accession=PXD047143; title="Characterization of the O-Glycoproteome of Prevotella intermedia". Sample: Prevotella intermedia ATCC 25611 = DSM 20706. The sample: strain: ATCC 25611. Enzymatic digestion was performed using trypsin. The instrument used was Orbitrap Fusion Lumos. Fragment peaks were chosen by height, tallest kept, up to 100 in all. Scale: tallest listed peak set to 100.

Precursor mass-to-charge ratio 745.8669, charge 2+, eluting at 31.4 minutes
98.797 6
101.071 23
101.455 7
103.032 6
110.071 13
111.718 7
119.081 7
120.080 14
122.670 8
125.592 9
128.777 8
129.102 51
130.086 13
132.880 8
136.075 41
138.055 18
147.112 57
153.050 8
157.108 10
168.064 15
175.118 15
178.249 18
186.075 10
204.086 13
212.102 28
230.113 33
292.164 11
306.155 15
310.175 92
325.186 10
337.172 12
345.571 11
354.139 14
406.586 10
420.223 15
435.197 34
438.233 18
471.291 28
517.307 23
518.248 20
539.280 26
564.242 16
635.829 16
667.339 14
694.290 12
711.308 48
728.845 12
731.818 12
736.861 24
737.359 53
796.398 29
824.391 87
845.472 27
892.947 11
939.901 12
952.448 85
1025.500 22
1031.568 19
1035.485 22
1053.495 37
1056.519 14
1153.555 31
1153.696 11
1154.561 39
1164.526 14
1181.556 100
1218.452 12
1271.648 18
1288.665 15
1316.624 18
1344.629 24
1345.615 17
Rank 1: RYDEFIQTQYK
Posterior probability: 0.99
Other contenders: nothing close
Modifications: none; Calculated monoisotopic mass: 1489.7201 Da; Error: -0.6 ppm; Share of listed intensity explained: 69%; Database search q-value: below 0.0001; Neutral mass: 1489.719 Da; Order taken from the database: R1-D3
Fragment annotation: 147.11 is y1 | 310.18 is y2 | 438.23 is y3 | 539.28 is y4 | 667.34 is y5 | 435.20 is b3 | 564.24 is b4 | 711.31 is b5 | 824.39 is b6 | 952.45 is b7 | 1053.50 is b8 | 1181.56 is b9 | 1344.63 is b10 | 129.10 is y1-H2O | 130.09 is y1-NH3 | 292.16 is y2-H2O | 420.22 is y3-H2O | 1153.56 is y9-H2O | 1035.49 is b8-H2O | 518.25 is b8-H2O++ | 1164.53 is b9-NH3 | 796.40 is a6 | 1025.50 is a8 | 1316.62 is a10 | 736.86 is precursor-H2O++ | 737.36 is precursor-NH3++ | 212.10 is QT-H2O internal | 230.11 is QT internal | 101.07 is Imm-Q | 120.08 is Imm-F | 136.08 is Imm-Y | 1154.56 is y9-H2O 13C